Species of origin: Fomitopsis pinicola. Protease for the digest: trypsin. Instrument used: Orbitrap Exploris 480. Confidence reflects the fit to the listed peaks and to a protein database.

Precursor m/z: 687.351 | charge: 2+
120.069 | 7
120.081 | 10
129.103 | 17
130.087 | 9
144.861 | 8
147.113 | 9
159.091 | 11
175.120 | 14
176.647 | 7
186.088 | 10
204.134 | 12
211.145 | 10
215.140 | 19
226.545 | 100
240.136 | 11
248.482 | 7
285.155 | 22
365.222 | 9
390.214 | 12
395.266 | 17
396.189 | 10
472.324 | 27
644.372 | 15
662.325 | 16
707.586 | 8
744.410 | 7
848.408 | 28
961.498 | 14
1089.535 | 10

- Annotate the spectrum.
  y(1)-H2O (129.10), y(1)-NH3 (130.09), y(1) (147.11), imm W (159.09), b(2) (186.09), y(2) (204.13), b(3) (285.16), y(3) (390.21), b(4)-NH3 (396.19), y(7) (662.33), y(8) (848.41), y(9) (961.50), y(10) (1089.54)

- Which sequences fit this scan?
  QGVQLWGGASWGK
Estimated confidence: very high, 99%

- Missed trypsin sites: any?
  None were missed.

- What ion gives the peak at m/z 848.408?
  At m/z 848.408: y(8), corresponding to the last 8 residues (WGGASWGK), charge 1+.

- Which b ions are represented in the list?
  b2 and b3.

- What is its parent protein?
  Eukaryotic translation initiation factor 3 subunit B (PRT1, A0A165R5J3, Daedalea quercina), residues 210 to 222 (not unique: other genes encoding it, 1).